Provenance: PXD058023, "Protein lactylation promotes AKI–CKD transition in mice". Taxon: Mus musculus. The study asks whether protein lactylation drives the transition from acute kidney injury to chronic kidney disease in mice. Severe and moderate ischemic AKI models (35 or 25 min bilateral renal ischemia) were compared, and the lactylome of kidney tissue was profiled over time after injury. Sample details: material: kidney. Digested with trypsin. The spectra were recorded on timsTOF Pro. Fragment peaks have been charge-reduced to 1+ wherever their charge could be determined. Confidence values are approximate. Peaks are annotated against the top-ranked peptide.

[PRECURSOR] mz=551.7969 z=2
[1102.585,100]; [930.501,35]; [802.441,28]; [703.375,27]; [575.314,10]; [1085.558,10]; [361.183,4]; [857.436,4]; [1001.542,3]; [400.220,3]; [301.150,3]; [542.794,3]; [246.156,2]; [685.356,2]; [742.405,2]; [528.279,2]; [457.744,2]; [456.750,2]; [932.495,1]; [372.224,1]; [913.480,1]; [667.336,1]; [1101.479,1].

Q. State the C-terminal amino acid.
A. Arginine [R].

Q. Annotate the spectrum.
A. y2 at 246.156; y3 at 361.183; y4 at 575.314; y5 at 703.375; y6 at 802.441; y7 at 930.501; y8 at 1001.542; b3 at 301.150; b4 at 400.220; b5 at 528.279; b6 at 742.405; b7 at 857.436; y5-H2O at 685.356; y7-NH3 at 913.480; y7-H2O++ at 456.750; a4 at 372.224; prec-H2O++ at 542.794; prec at 1102.585

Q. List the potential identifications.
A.
* TAQVQK(hib)DAR [90%]

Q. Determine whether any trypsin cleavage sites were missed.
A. The peptide contains none.

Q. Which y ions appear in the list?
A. y2, y3, y4, y5, y6, y7 and y8.